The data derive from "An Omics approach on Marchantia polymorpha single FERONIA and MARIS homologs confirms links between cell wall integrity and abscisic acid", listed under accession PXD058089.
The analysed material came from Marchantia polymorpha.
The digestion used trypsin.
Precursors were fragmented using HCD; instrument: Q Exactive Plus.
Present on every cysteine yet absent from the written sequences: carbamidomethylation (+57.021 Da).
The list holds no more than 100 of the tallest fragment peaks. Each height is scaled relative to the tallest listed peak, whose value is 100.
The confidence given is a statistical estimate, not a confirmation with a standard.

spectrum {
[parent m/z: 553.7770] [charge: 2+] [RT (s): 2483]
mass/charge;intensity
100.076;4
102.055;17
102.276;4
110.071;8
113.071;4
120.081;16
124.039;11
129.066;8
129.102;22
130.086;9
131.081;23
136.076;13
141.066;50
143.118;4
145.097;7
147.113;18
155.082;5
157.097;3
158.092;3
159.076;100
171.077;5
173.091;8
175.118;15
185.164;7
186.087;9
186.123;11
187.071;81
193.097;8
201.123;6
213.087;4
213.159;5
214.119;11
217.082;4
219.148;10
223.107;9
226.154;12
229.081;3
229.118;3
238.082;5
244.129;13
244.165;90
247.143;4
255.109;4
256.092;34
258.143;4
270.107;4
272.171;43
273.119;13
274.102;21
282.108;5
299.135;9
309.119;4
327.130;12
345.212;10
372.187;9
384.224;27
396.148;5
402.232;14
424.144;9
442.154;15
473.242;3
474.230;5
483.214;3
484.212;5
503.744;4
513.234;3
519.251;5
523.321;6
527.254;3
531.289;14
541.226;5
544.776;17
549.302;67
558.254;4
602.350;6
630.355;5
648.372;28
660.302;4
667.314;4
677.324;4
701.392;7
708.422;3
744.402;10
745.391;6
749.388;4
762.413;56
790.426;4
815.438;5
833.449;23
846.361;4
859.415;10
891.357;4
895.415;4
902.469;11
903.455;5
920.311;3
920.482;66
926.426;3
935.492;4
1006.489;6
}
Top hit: GESANVFGTPK, probability 0.99
Theoretical neutral mass: 1105.5404 Da | Precursor mass error: -0.8 ppm | Backbone bonds with an ion: 9 of 10 | Precursor neutral mass: 1105.539 Da | Cleavage: one end was not made by the enzyme | Residues the ladder does not order: G1-E2
Annotated peaks: 102.055: Imm-E, 120.081: Imm-F, 129.102: y_1-18, 130.086: y_1-17, 147.113: y_1, 158.092: AN-28 internal, 159.076: a_2, 186.087: AN internal, 186.123: NV-28 internal, 187.071: b_2, 214.119: NV internal, 217.082: ES internal, 219.148: VF-28 internal, 226.154: y_2-18, 244.165: y_2, 247.143: VF internal, 255.109: SAN-18 internal, 256.092: b_3-18, 273.119: SAN internal, 274.102: b_3, 327.130: b_4-18, 345.212: y_3, 372.187: SANV internal, 384.224: y_4-18, 402.232: y_4, 442.154: b_5-17, 531.289: y_5-18, 541.226: b_6-17, 544.776: p-18^2+, 549.302: y_5, 558.254: b_6, 630.355: y_6-18, 648.372: y_6, 744.402: y_7-18, 745.391: y_7-17, 762.413: y_7, 815.438: y_8-18, 833.449: y_8, 846.361: b_9-17, 902.469: y_9-18, 903.455: y_9-17, 920.482: y_9